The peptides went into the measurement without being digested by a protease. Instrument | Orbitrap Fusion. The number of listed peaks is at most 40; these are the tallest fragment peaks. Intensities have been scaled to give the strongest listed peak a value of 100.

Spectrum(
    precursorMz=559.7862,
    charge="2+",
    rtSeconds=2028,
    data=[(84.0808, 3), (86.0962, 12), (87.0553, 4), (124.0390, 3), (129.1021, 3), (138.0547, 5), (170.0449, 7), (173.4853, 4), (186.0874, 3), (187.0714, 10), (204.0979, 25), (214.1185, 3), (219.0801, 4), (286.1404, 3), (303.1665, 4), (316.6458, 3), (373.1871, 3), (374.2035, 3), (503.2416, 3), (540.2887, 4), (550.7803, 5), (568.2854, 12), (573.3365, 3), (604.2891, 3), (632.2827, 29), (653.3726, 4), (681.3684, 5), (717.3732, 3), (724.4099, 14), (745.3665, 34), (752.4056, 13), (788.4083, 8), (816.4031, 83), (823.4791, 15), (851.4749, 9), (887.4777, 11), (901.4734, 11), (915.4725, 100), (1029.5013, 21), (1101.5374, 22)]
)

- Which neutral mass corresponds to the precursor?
  1117.558 Da = 2 × (m/z − 1.00728).

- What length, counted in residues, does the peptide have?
  Its length is 10 residues.

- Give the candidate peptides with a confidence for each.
  RQM(ox)AEIAVNA - confident, 99%

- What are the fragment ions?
  915.4725 b8
816.4031 b7
745.3665 b6
632.2827 b5
204.0979 y2
752.4056 b7-CH4SO
86.0962 imm(L/I)
568.2854 b5-CH4SO
887.4777 a8
187.0714 y2-NH3
851.4749 b8-CH4SO
788.4083 a7
550.7803 precursor-H2O²⁺
681.3684 b6-CH4SO
87.0553 imm(N)
219.0801 int M(ox)A
303.1665 y3
214.1185 int VN
286.1404 y3-NH3
373.1871 b6²⁺
374.2035 y4
186.0874 y2-H2O
717.3732 a6
604.2891 a5
503.2416 b4
316.6458 b5²⁺

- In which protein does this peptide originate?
  T-complex protein 1 subunit epsilon (CCT5, P48643), residues 183 to 192.

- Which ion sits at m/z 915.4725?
  At m/z 915.4725 the ion is b8, which denotes the first 8 residues (RQMAEIAV), charge 1+.

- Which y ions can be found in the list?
  y2, y3 and y4.